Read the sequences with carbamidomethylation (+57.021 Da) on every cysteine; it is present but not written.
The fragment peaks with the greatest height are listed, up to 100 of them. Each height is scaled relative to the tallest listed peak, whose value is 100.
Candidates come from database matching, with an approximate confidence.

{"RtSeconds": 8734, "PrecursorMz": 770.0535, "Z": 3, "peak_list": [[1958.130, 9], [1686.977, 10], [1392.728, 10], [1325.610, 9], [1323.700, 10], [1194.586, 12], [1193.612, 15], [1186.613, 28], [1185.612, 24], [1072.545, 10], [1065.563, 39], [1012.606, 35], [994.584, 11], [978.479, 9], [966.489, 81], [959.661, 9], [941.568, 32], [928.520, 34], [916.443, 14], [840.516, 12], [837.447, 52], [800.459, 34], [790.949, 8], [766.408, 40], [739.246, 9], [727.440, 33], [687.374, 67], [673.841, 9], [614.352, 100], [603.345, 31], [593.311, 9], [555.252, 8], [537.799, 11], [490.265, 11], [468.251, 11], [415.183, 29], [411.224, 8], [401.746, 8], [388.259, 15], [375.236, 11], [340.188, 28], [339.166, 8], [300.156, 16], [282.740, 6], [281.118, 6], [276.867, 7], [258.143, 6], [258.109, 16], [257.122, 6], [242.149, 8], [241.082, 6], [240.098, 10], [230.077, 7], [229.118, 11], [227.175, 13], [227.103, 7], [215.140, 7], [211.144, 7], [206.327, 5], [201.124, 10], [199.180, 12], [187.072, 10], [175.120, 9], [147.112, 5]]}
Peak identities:
| m/z | ion |
|---|---|
| 175.120 | y1 +R |
| 375.236 | y3 +TV |
| 490.265 | y4 +D |
| 603.345 | y5 +L |
| 766.408 | y6 +Y |
| 837.447 | y7 +A |
| 966.489 | y8 +E |
| 1065.563 | y9 +V |
| 1193.612 | y10 +Q |
| 1392.728 | y12 +AQ |
| 187.072 | b2 +AD |
| 300.156 | b3 +L |
| 415.183 | b4 +D |
| 916.443 | b9 |
Possible identities:
  ADLDASLMVAQQVEAYLDTVR - near certain, 99%
Modified residues: none | Theoretical neutral mass: 2307.1417 Da | Mass error: -1.3 ppm | Matched intensity: 32% | Backbone bonds with an ion: 13 of 20 | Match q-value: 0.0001 | Protein match: MCP methyl chemotaxis protein (mcp, Q6MKA4) | Position in protein: 59-79 | Taxon: Bdellovibrio bacteriovorus | Measured neutral mass: 2307.139 Da

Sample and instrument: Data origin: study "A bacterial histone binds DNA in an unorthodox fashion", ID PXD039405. Sample details: organism: Bdellovibrio bacteriovorus; material: cells; extract: whole cell extract; method: Q Exactive, HCD, 120 min gradient. Proteins were proteolysed with trypsin. Which fragmentation method? HCD.